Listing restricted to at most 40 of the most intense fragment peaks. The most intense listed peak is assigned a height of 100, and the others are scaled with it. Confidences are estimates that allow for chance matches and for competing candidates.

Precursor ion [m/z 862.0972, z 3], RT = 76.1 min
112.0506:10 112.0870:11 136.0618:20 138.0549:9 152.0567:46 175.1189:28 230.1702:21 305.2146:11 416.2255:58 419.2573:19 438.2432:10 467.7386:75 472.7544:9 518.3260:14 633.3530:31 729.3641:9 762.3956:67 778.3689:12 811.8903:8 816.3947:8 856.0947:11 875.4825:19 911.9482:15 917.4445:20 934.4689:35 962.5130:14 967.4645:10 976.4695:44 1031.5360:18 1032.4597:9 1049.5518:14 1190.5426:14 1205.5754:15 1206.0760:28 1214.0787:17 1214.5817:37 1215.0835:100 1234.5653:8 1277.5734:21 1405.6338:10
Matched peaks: imm R-NH3 = 112.0870, y1 = 175.1189, cleaved tag = 305.2146, y4 = 416.2255, b1 = 419.2573, y9++ = 467.7386, b2 = 518.3260, b3 = 633.3530, y7-NH3 = 729.3641, b4 = 762.3956, y16++ = 811.8903, y8-NH3 = 816.3947, p-H2O+++ = 856.0947, b5 = 875.4825, y18++ = 911.9482, y9-NH3 = 917.4445, y9 = 934.4689, b6 = 962.5130, y19-H2O++ = 967.4645, y19++ = 976.4695, b7-H2O = 1031.5360, b7 = 1049.5518, y12-NH3 = 1190.5426, y13-NH3 = 1277.5734, y14-NH3 = 1405.6338
Proposed peptides:
#1 [TMTpro]-NVDELSSLQSSADTSSSRPGSR, 90%
Molecular formula: C97[13C]7H175N31[15N]2O43
Monoisotopic mass: 2583.2697 Da
Explained intensity: 63%
Bonds covered: 10 of 21
Source protein: Zinc finger protein 592 (ZNF592, Q92610)
Residues: 920-941
Neutral mass: 2583.270 Da

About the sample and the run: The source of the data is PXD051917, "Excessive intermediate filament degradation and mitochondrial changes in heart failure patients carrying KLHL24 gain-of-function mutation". The sample originates from Homo sapiens. Digest: trypsin. Spectra were recorded on Orbitrap Exploris 480 using HCD fragmentation.